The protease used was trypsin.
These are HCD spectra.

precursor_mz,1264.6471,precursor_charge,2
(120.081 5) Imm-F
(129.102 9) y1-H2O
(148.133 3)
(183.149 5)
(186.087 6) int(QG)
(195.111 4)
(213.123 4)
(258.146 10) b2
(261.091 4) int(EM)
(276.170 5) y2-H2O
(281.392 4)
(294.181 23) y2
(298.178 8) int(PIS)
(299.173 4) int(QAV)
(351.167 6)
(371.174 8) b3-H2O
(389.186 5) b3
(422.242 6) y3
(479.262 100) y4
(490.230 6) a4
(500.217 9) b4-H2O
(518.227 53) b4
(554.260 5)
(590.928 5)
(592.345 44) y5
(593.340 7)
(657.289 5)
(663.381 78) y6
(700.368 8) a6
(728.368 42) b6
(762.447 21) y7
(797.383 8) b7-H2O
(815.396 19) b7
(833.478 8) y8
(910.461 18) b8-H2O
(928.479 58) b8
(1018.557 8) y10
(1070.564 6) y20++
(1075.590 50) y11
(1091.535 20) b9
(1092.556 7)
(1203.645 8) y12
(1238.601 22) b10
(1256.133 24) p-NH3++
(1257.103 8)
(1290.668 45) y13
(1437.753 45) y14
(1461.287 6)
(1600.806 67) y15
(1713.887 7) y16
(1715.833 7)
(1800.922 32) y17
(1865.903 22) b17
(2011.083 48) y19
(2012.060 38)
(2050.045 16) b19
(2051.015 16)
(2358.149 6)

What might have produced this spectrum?
KEMEPISIYFSQGGQAVAIGQFK
How sure: confident, 99%
Competing matches: none in contention

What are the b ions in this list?
b2, b3, b4, b6, b7, b8, b9, b10, b17 and b19.

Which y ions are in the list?
y2, y3, y4, y5, y6, y7, y8, y10, y11, y12, y13, y14, y15, y16, y17, y19 and y20.

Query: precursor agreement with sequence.
Expected m/z 1264.6463; deviation +0.6 ppm.